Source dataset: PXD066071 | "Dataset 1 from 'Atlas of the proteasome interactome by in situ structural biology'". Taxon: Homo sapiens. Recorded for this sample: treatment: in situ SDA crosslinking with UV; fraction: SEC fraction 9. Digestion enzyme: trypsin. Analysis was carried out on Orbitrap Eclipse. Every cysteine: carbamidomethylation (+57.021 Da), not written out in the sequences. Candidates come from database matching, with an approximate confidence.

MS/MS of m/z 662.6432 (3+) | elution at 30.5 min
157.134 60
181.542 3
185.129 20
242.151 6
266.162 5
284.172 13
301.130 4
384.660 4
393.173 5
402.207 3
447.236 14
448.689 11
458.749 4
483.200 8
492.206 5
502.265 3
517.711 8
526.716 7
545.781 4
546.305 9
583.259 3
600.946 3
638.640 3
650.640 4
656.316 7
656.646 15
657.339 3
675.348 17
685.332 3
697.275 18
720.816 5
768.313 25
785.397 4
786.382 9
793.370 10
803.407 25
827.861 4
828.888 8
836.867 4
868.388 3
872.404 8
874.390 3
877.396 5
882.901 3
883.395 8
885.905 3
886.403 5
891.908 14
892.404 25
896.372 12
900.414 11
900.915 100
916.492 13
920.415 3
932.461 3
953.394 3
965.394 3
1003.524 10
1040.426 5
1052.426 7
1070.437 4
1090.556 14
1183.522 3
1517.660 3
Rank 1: AIGSASEGAQSSLQEVYHK with an aluminium ion in place of three protons (+23.958 Da) (unlocalised)
Confidence: good, 90%
Source protein: Proteasome subunit alpha type-5 (PSMA5, P28066)
Position in protein: 169-187
Protein's organism: Homo sapiens
Interpreted peaks: 284.172 is y2 | 447.236 is y3 | 546.305 is y4 | 675.348 is y5 | 803.407 is y6 | 402.207 is y6^2+ | 916.492 is y7 | 458.749 is y7^2+ | 1003.524 is y8 | 502.265 is y8^2+ | 1090.556 is y9 | 545.781 is y9^2+ | 185.129 is b2 | 242.151 is b3 | 697.275 is b8 | 768.313 is b9 | 896.372 is b10 | 1070.437 is b12 | 1183.522 is b13 | 920.415 is b18^2+ | 266.162 is y2-H2O | 657.339 is y5-H2O | 785.397 is y6-H2O | 786.382 is y6-NH3 | 892.404 is y17-H2O^2+ | 965.394 is b11-H2O | 1052.426 is b12-H2O | 157.134 is a2 | 656.646 is precursor-H2O^3+ | 301.130 is int(YH)